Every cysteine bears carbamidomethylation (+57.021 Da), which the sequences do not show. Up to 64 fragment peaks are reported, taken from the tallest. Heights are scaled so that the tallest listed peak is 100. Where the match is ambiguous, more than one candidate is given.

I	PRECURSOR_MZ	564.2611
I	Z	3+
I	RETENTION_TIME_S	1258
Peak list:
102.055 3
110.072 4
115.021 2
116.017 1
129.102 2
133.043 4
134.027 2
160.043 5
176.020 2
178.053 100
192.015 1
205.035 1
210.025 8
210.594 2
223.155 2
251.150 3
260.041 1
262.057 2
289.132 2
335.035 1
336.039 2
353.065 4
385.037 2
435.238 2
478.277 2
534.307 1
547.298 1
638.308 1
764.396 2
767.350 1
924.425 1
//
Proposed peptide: HLLNCECTEVCKK
ID confidence: very likely
Alternative assignments: none
Modified residues: only the fixed ones; Chemical formula: C68H115N21O23S3; Theoretical neutral mass: 1689.7637 Da; Cleavages seen: 7 of 12; Precursor neutral mass: 1689.761 Da
Labelled peaks: {"y3": 435.238, "y4": 534.307, "y6": 764.396, "y7": 924.425, "b2": 251.150, "b4": 478.277, "b5": 638.308, "b6": 767.350, "y1-H2O": 129.102, "a2": 223.155, "imm(E)": 102.055, "imm(H)": 110.072, "imm(C(cam))": 133.043}

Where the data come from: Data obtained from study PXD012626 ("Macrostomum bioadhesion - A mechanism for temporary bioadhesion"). Sampled organism(s): Macrostomum lignano. Sample details: strain: DV1; material: adhesive footprints. Protease used: trypsin. Mass spectrometer: Q Exactive. Fragmentation method: HCD.